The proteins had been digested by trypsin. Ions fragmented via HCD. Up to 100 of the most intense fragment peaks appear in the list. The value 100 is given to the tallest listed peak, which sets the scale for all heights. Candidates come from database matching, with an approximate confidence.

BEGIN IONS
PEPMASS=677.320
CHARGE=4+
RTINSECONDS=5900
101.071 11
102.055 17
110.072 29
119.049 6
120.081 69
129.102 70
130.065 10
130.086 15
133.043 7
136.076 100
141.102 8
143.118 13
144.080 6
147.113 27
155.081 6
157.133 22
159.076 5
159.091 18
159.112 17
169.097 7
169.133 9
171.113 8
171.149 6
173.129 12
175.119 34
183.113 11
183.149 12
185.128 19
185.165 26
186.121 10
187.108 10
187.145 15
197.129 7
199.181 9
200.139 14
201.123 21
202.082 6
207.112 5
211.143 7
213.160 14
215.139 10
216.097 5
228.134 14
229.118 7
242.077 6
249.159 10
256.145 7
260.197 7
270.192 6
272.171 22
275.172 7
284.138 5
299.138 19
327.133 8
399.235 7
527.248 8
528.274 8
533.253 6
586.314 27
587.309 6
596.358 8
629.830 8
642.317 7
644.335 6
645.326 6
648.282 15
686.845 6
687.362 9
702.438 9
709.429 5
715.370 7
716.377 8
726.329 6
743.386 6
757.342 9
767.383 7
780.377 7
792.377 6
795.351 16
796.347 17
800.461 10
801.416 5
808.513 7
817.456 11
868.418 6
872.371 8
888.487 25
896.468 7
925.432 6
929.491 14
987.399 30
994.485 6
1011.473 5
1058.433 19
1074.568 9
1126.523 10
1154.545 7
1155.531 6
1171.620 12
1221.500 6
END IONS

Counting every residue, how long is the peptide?
23 residues.

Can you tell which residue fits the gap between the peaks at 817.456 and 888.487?
gap=71.031; residue=alanine (A); residue mass=71.037

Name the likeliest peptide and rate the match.
RLEENDDDAYLNSPWADNTALKR
Confidence in the match: 0.90

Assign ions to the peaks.
102.055 immonium E | 136.076 immonium Y | 159.091 immonium W | 175.119 y1 | 200.139 y3-NH3 2+ | 270.192 b2 | 399.235 b3 | 528.274 b4 | 586.314 y10 2+ | 629.830 y11 2+ | 642.317 b5 | 686.845 y12 2+ | 743.386 y13 2+ | 757.342 b6 | 817.456 y7 | 872.371 b7 | 888.487 y8 | 987.399 b8 | 1058.433 b9 | 1074.568 y9 | 1171.620 y10 | 1221.500 b10

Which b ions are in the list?
b2, b3, b4, b5, b6, b7, b8, b9 and b10.

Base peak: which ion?
The peak at m/z 136.076 is immonium Y: the immonium ion of tyrosine.